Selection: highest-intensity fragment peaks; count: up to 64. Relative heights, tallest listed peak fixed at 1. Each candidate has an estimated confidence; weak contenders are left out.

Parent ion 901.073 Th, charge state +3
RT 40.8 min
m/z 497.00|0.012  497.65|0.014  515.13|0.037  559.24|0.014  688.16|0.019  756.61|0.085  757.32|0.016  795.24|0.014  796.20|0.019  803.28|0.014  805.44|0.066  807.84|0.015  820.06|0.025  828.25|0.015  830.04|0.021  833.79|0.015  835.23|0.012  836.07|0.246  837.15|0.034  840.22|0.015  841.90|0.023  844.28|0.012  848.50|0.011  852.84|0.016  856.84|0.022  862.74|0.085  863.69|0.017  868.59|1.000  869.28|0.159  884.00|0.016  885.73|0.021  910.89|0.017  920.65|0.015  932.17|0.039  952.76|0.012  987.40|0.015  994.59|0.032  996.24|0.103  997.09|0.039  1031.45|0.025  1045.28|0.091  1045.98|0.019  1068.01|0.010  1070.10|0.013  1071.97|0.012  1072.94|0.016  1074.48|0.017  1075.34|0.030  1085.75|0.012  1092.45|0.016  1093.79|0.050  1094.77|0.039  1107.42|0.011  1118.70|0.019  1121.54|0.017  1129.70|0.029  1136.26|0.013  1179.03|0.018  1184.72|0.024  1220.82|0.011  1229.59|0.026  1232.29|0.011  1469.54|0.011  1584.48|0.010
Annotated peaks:
| m/z | ion |
|---|---|
| 805.44 | y14^2 |
| 1093.79 | y20^2 |
| 515.13 | b6 |
| 885.73 | b18^2 |
| 996.24 | y19-98^2 |
| 994.59 | b12-98 |
| 1075.34 | b12-17 |
| 836.07 | b18-98^2 |
| 756.61 | y14-98^2 or y13^2 |
| 1045.28 | y20-98^2 or y19^2 |
| 868.59 | p-98^3 |
First choice: SGVAEAPGGS(ph)KAPS(ph)IDGKEDLDLAEK
ID confidence: 98%
Formula: C107H179N29O48P2
Theoretical neutral mass: 2700.1933 Da
Bond coverage: 3 of 25
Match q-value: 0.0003
Taxon: Mus musculus
Measured neutral mass: 2700.197 Da
Residues the ladder does not order: S1-A6, P7-A12, P13-K18, E19-K26

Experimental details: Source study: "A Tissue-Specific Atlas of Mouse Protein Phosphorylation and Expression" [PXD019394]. Taxon: Mus musculus. Sample details: run type: fraction series; material: testis; extract: phosphopeptides, SCX-IMAC enrichment; fraction: 7. enzyme=trypsin. Acquisition details: instrument LTQ Orbitrap, fragmentation CID. Fragment tolerance: 0.5 m/z.